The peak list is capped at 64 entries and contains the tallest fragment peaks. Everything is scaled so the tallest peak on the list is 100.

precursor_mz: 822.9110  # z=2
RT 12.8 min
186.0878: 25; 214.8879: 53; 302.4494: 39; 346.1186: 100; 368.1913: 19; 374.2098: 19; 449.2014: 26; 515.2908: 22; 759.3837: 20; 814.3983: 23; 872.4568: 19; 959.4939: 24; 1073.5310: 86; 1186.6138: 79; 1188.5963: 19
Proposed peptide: GQC[Carbamidomethyl]IINSNKDDRPK
How sure: 0.99
Modifications: carbamidomethylation on C3 | Explained intensity: 66% | Organism: Homo sapiens | Precursor neutral mass: 1643.807 Da | Residues the ladder does not order: G1-Q2, N8-D10, D11-K14
Peak identities:
b2 186.0878
b3 346.1186
y4 515.2908
p-NH3^2 814.3983
y7 872.4568
y8 959.4939
y9 1073.5310
y10 1186.6138

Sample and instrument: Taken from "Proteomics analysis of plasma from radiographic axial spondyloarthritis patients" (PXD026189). Sample: Homo sapiens. Recorded for this sample: material: depleted plasma; time: baseline; treatment: none (pre-treatment); clinical group: axial spondyloarthritis, non-responder. Enzyme: trypsin. Measured on Q Exactive HF.